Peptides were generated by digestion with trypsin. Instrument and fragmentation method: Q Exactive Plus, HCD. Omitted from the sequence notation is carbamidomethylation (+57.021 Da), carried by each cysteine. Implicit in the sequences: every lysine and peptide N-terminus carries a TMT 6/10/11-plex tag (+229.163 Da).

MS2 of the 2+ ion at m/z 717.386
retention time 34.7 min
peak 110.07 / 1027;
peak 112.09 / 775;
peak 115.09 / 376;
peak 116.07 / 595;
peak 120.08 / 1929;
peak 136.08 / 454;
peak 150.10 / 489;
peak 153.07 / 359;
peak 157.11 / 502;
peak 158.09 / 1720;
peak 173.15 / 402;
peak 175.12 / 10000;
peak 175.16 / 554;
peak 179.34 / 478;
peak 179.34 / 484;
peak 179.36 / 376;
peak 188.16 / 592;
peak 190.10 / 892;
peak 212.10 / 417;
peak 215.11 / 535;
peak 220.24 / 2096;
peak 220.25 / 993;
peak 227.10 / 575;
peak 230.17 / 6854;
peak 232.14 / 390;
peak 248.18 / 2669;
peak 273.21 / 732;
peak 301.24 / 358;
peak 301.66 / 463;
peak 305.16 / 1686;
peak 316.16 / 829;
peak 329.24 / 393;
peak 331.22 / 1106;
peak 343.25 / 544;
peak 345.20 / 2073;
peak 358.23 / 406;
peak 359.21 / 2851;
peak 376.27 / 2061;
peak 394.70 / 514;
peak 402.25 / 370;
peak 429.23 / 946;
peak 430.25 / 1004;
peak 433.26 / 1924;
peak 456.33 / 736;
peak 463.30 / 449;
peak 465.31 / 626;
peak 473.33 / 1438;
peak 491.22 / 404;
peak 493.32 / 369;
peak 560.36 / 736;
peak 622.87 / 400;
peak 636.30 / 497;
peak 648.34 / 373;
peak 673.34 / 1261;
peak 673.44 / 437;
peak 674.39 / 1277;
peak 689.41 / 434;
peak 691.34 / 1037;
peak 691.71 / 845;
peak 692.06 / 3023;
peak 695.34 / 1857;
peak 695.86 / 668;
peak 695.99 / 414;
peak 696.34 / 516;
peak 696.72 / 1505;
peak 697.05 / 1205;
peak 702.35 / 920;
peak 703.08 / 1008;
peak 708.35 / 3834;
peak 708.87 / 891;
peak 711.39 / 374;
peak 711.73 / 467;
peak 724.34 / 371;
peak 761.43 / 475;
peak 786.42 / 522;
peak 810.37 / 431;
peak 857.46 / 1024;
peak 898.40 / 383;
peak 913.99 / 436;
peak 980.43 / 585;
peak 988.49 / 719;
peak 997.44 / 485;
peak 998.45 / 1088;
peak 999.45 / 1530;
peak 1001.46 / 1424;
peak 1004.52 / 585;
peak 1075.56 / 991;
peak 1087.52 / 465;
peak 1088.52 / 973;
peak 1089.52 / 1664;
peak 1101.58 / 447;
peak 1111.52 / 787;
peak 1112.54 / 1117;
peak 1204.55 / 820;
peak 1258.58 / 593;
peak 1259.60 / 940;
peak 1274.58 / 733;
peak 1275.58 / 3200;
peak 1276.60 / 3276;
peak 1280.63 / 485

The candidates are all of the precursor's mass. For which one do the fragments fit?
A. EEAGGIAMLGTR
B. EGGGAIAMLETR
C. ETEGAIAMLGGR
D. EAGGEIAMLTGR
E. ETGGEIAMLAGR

Result: D, EAGGEIAMLTGR. Count of matched b and y ions: 10 for A, 3 for B, 5 for C, 13 for D and 4 for E.

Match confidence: 99%
Explained peaks: 175.12 y1; 230.17 tag ion; 359.21 b1; 158.09 y1-17; 673.34 b5; 331.22 a1; 857.46 b7; 430.25 b2; 1075.56 y11; 708.87 precursor-17^2; 316.16 y3-17; 112.09 imm. R-17; 988.49 b8; 1004.52 y10; 215.11 y2-17; 786.42 b6; 157.11 y1-18; 761.43 y7; 1101.58 b9; 232.14 y2; 648.34 y6; 402.25 a2